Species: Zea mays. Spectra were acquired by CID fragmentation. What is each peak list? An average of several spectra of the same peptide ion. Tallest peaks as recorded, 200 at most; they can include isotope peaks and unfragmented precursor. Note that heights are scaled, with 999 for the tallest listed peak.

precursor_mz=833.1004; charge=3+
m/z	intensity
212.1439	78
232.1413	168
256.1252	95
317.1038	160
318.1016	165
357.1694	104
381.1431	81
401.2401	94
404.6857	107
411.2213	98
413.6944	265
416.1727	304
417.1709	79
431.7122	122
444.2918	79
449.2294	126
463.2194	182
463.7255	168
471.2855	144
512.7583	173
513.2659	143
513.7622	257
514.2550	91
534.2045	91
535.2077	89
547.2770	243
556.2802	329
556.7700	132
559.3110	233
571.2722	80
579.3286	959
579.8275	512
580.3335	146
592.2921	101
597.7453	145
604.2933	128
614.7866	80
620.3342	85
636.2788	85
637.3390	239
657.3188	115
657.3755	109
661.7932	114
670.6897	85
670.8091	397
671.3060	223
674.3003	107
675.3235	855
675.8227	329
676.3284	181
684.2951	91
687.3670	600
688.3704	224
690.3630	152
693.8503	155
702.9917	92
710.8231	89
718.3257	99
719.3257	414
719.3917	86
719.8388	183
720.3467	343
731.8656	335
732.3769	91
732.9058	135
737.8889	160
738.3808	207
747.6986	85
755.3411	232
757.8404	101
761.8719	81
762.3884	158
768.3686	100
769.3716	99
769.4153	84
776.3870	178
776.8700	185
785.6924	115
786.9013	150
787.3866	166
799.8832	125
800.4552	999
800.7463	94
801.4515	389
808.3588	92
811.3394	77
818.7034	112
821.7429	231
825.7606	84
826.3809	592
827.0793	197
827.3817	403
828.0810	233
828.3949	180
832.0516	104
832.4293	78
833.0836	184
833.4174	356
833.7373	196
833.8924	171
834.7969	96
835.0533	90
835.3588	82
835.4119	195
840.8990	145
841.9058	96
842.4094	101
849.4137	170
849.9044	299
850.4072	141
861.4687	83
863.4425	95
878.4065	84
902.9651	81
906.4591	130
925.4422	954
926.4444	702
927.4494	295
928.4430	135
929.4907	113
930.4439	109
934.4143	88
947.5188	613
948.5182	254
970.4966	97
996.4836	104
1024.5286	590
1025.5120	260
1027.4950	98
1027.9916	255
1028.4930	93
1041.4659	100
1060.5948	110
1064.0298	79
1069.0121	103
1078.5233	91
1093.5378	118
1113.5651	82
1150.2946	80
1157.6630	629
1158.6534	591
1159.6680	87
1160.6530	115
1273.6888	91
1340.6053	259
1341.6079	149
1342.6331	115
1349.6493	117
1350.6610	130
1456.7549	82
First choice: M(+15.99)NAHLTAAVVSNDPLFLQDVLGR [almost certain, 99%]
Molecular formula: C109H177N31O34S
Share of listed intensity explained: 61%
Backbone bonds with an ion: 14 of 22
Order taken from the database: M1-T6, N12-D13, V20-L21, G22-R23
Annotation:
y2 232.1413
internal SND 317.1038
internal LQD 357.1694
b8-H2O^2+ 404.6857
b8^2+ 413.6944
internal VSND 416.1727
internal VSND isotope 417.1709
y4 444.2918
b9^2+ 463.2194
b9^2+ isotope 463.7255
internal PLFL 471.2855
b10^2+ 512.7583
b10^2+ isotope 513.2659
b11-H2O^2+ 547.2770
b11^2+ 556.2802
y5 559.3110
y10^2+ 579.3286
y10^2+ isotope 579.8275
y10^2+ 2nd isotope 580.3335
b12-H2O^2+ 604.2933
b13-H2O^2+ 661.7932
b13^2+ 670.8091
b13^2+ isotope 671.3060
b6 684.2951
y6 687.3670
y6 isotope 688.3704
y12^2+ 693.8503
b14-NH3^2+ 710.8231
b14^2+ 719.3257
b14^2+ isotope 719.8388
b7 755.3411
b8-CH4SO 762.3884
y14^2+ 786.9013
y7 800.4552
y7 isotope 801.4515
b8-H2O 808.3588
b8 826.3809
precursor-H2O^3+ 827.0793
b8 isotope 827.3817
b8 2nd isotope 828.3949
precursor^3+ 833.0836
precursor^3+ isotope 833.4174
b16-NH3^2+ 840.8990
b16^2+ 849.4137
b16^2+ isotope 849.9044
b16^2+ 2nd isotope 850.4072
y16-NH3^2+ 863.4425
b9 925.4422
b9 isotope 926.4444
b9 2nd isotope 927.4494
b9 3rd isotope 928.4430
y8-H2O 929.4907
y8 947.5188
y8 isotope 948.5182
b10 1024.5286
b19^2+ 1027.4950
y9 1060.5948
b11-H2O 1093.5378
y10 1157.6630
y10 isotope 1158.6534
y10 2nd isotope 1159.6680
y10 3rd isotope 1160.6530
b13 1340.6053
b13 isotope 1341.6079
b13 2nd isotope 1342.6331
y13-NH3 1456.7549